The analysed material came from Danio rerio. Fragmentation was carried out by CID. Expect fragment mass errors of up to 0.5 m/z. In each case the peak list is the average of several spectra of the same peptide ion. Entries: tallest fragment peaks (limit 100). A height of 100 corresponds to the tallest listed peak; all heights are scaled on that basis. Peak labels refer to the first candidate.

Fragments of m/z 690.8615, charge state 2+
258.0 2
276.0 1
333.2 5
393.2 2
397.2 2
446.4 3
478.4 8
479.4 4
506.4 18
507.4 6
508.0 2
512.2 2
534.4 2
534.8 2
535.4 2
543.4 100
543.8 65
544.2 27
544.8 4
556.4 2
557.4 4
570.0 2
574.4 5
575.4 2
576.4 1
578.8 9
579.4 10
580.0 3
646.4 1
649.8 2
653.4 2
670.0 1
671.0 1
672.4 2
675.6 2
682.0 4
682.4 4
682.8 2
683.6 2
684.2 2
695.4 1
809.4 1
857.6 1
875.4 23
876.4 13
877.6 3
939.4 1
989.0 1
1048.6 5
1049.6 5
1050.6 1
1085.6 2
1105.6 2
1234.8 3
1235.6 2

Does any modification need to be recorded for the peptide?
Yes, this peptide has cyclisation to pyroglutamate on Q1.

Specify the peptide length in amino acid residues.
12 residues in total.

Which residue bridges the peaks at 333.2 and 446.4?
Between the peaks lies a gap of 113.2, matching leucine or isoleucine (L/I), for which the residue mass is 113.1.

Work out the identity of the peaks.
333.2 = y3, 446.4 = y4, 574.4 = y5, 875.4 = y7, 1085.6 = y9, 543.4 = y9++, 578.8 = y10++, 393.2 = b4, 506.4 = b5, 1048.6 = b9, 1105.6 = b10, 1234.8 = b11, 557.4 = y5-NH3, 534.4 = y9-H2O++, 478.4 = a5, 682.0 = p-H2O++, 507.4 = b5 13C, 575.4 = y5 13C, 876.4 = y7 13C

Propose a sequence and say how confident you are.
1. Q(pyro)LAPIWDQLGEK - 99%